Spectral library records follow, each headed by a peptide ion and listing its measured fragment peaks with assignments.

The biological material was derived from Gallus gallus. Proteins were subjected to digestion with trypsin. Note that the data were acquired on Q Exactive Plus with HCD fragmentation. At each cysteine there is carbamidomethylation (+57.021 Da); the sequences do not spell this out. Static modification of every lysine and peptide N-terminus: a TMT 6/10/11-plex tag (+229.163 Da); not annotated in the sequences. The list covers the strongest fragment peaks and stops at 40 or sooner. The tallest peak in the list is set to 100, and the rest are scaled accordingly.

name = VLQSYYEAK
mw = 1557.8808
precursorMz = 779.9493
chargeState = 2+
MZ | int | label
230.170 | 100 | tag ion
376.275 | 46 | y1
120.081 | 28 | 
329.238 | 28 | b1
284.124 | 28 | 
490.317 | 19 | 
301.242 | 18 | a1
610.389 | 17 | 
915.961 | 17 | 
1401.757 | 16 | 
539.816 | 16 | 
561.355 | 16 | 
447.313 | 16 | y2
442.323 | 14 | b2
716.413 | 14 | 
618.291 | 14 | 
488.278 | 14 | 
1403.755 | 14 | 
605.332 | 12 | 
594.375 | 12 | 
248.181 | 12 | 
570.382 | 11 | b3
588.340 | 11 | 
539.317 | 11 | 
288.083 | 10 | 
739.421 | 10 | y4
110.071 | 9 | 
503.268 | 9 | 
576.353 | 9 | y3
972.511 | 8 | 
763.424 | 8 | 
989.517 | 8 | y6
657.416 | 8 | b4
1231.663 | 8 | y8 13C
906.962 | 8 | 
1230.654 | 7 | y8
675.400 | 7 | 
141.102 | 7 | 
188.160 | 7 | 
789.444 | 7 | 
Reliability: 99%

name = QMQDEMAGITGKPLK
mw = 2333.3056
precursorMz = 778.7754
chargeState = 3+
MZ | int | label
586.411 | 100 | y3
230.169 | 95 | tag ion
1089.095 | 83 | 
874.955 | 45 | b12++
358.227 | 42 | b1
732.352 | 39 | b4
376.275 | 37 | y1
551.372 | 26 | y6++
861.388 | 26 | b5
1120.493 | 23 | b8
1088.599 | 22 | 
989.043 | 21 | y14++
860.957 | 20 | 
801.983 | 20 | y11++
1101.737 | 19 | y6
500.848 | 18 | y5++
1080.583 | 17 | 
489.269 | 16 | b2
330.233 | 15 | a1
1063.473 | 15 | b7
1000.690 | 14 | y5
772.770 | 14 | p-H2O+++
156.076 | 14 | 
636.425 | 14 | y8++
992.431 | 13 | b6
671.942 | 13 | y9++
1053.081 | 12 | 
737.462 | 11 | y10++
617.327 | 10 | b3
1271.845 | 9 | y8
1233.579 | 8 | b9
859.497 | 8 | y12++
175.156 | 8 | 
472.338 | 8 | y4++
923.529 | 8 | y13++
188.159 | 8 | 
980.022 | 8 | b14++
757.735 | 8 | 
104.053 | 8 | imm. M
1408.676 | 7 | 
Reliability: 99%

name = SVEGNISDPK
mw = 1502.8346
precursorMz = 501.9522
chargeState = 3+
MZ | int | label
473.328 | 100 | y2
716.377 | 68 | b5
376.275 | 29 | y1
237.168 | 26 | y2++
602.334 | 20 | b4
545.313 | 19 | b3
688.381 | 17 | a5
230.170 | 17 | tag ion
416.270 | 15 | b2
675.386 | 8 | y4
317.202 | 8 | b1
588.354 | 7 | y3
172.071 | 5 | GN internal
183.113 | 4 | 
517.317 | 4 | a3
472.326 | 4 | 
388.276 | 4 | a2
715.377 | 3 | 
240.134 | 3 | 
450.237 | 3 | 
671.356 | 3 | 
277.162 | 2 | 
1031.519 | 2 | b8
316.202 | 2 | 
829.463 | 2 | b6
102.055 | 2 | imm. E
157.060 | 2 | 
169.060 | 2 | 
337.151 | 2 | 
698.364 | 2 | b5-H2O
273.159 | 2 | 
801.462 | 2 | a6
584.325 | 2 | b4-H2O
283.103 | 2 | 
619.361 | 2 | 
136.076 | 1 | 
318.210 | 1 | 
298.137 | 1 | 
110.071 | 1 | 
185.092 | 1 | 
Reliability: 99%